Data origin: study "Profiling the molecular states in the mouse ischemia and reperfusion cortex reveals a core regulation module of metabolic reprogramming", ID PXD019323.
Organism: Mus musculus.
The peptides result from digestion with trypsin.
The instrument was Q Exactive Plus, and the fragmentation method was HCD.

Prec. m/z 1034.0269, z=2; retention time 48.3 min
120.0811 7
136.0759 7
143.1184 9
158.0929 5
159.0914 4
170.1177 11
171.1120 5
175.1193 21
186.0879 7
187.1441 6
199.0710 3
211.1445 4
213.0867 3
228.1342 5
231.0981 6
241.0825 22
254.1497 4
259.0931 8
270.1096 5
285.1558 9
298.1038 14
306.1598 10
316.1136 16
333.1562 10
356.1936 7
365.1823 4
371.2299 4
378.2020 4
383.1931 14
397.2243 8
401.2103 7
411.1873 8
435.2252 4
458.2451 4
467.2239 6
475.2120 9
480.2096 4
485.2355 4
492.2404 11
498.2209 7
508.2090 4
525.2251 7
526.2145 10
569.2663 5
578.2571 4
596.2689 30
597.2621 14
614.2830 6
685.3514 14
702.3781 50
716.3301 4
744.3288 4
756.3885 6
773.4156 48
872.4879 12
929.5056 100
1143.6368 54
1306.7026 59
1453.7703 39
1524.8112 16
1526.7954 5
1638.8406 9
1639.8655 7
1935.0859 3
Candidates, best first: {"EEGLNAFYK[+86.0368]GVAPLWMR": "90%"}
Formula: C96H143N23O26S
Theoretical neutral mass: 2066.0295 Da
Matched intensity: 83%
Cleavages seen: 14 of 16
Organism: Mus musculus
Order not fixed by the main ion series: P13-L14
Peak annotations:
120.0811	immonium F
136.0759	immonium Y
143.1184	internal GL-CO
158.0929	y1-NH3
159.0914	immonium W
171.1120	internal GL
175.1193	y1
186.0879	internal NA
211.1445	internal PL
228.1342	internal LN
231.0981	a2
241.0825	b2-H2O
259.0931	b2
285.1558	internal GLN
298.1038	b3-H2O
306.1598	y2
316.1136	b3
333.1562	internal NAF
356.1936	internal GLNA
371.2299	internal K[+86.0368]GV
378.2020	internal YK[+86.0368]
397.2243	internal PLW
411.1873	b4-H2O
435.2252	internal YK[+86.0368]G
475.2120	y3-NH3
492.2404	y3
526.2145	b5-NH3
596.2689	b6-H2O
614.2830	b6
685.3514	y5-NH3
702.3781	y5
744.3288	b7-NH3
756.3885	y6-NH3
773.4156	y6
872.4879	y7
929.5056	y8
1143.6368	y9
1306.7026	y10
1453.7703	y11
1524.8112	y12
1638.8406	y13